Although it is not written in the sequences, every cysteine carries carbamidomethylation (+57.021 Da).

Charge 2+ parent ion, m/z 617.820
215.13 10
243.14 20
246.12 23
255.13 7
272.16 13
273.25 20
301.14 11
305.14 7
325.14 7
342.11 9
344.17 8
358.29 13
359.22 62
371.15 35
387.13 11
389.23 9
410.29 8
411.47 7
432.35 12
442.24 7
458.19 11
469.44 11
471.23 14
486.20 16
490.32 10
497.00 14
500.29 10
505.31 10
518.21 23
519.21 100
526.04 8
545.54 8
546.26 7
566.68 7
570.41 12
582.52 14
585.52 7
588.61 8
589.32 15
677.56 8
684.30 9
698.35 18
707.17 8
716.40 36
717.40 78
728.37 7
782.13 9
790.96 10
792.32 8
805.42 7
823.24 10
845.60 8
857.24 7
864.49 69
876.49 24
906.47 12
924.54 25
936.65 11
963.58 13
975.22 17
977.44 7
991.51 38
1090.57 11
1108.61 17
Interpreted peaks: 272.16 -> y_2 +PR, 359.22 -> y_3 +S, 519.21 -> y_4 +C, 717.40 -> y_6 +VV, 864.49 -> y_7 +F, 497.00 -> y_8++ +Q, 243.14 -> b_2 +LE, 371.15 -> b_3 +Q, 518.21 -> b_4 +F, 716.40 -> b_6 +VV, 876.49 -> b_7 +C, 963.58 -> b_8 +S, 255.13 -> y_2-NH3, 500.29 -> b_4-H2O, 698.35 -> b_6-H2O, 215.13 -> a_2, 490.32 -> a_4, 589.32 -> a_5
Putative peptide: LEQFVVCSPR
Posterior probability: 99%
Calculated mass: 1233.6176 Da | Intensity explained: 52% | Backbone bonds with an ion: 6 of 9 | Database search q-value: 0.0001 | Source protein: serine--tRNA ligase (CGC20_30630, A0A3S5H6H8) | Residues: 317-326 | Observed mass: 1233.625 Da | Order not shown by the fragments: L1-E2, P9-R10

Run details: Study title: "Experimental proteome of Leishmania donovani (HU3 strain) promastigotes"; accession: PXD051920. Source organism: Leishmania donovani. Deep proteome profiling of Leishmania donovani HU3 promastigotes used for proteogenomic re-annotation of the genome, including new protein-coding genes, N-terminal extensions and post-translational modifications. A single cultured sample was digested by different procedures (S-Trap or in-gel, trypsin or chymotrypsin) and analysed by LC-MS/MS; there are no experimental groups. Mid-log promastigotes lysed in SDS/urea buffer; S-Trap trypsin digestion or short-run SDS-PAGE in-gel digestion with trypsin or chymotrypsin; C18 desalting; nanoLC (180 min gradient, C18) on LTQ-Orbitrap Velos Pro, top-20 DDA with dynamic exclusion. Cleavage enzyme: trypsin. Tandem mass spectra were obtained on LTQ Orbitrap Velos. Expect fragment mass errors of up to 0.5 m/z.